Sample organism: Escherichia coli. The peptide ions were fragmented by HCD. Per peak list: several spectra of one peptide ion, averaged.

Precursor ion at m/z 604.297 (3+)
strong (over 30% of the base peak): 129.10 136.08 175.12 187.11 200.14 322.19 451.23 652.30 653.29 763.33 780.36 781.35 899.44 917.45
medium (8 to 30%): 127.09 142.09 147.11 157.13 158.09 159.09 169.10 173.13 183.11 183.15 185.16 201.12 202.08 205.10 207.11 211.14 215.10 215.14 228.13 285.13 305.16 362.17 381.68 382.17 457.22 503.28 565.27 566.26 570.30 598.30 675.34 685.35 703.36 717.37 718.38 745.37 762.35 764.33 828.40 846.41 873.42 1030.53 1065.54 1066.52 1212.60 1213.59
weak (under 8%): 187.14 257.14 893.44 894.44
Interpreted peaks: 158.09 [y1-NH3], 175.12 [y1], 187.11 [a2], 215.10 [b2], 257.14 [internal HF-CO], 285.13 [internal HF], 305.16 [y2-NH3], 322.19 [y2], 362.17 [b3], 382.17 [y6-H2O^2], 451.23 [y3], 457.22 [internal HFTA], 566.26 [y4], 570.30 [a5], 598.30 [b5], 653.29 [y5], 717.37 [a6], 745.37 [b6], 763.33 [y6-H2O], 764.33 [y6-NH3], 781.35 [y6], 828.40 [b7-H2O], 846.41 [b7], 894.44 [y7], 899.44 [b8-H2O], 917.45 [b8], 1030.53 [b9], 1066.52 [y9], 1213.59 [y10]
Candidates, best first:
#1 DVFVHFTAIQSN[Deamidated]EFR [99%]
Modified residues: deamidation on N12
Calculated monoisotopic mass: 1809.8686 Da
Source protein: Cold shock-like protein CspG (cspG, P0A978)
Location: 29-43